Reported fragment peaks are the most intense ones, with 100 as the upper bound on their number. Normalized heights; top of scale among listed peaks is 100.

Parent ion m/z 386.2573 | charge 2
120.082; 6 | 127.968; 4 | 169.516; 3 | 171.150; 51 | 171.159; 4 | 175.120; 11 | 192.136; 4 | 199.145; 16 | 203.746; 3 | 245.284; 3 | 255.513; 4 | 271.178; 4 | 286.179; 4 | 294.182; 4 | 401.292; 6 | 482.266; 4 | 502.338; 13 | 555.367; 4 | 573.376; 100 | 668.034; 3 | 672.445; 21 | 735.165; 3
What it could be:
1. VVATLIR: 0.99
Mods: none; Formula: C35H66N10O9; Theoretical neutral mass: 770.5014 Da; Mass error: -1.8 ppm; Bonds covered: 5 of 6; From protein: Neurobeachin isoform X1 (LOC113502961, A0A7E5WIJ5); Protein positions: 906-912; Measured neutral mass: 770.500 Da; Order not shown by the fragments: none
Peak labels: y1 = 175.120 | y3 = 401.292 | y4 = 502.338 | y5 = 573.376 | y6 = 672.445 | b2 = 199.145 | y2-NH3 = 271.178 | y5-H2O = 555.367 | a2 = 171.150 | int(ATL) = 286.179

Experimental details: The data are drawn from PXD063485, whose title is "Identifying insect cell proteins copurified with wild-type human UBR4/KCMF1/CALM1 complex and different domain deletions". The sample material stems from Trichoplusia ni. Digestion of the proteins employed trypsin. These are HCD spectra acquired on Orbitrap Exploris 480.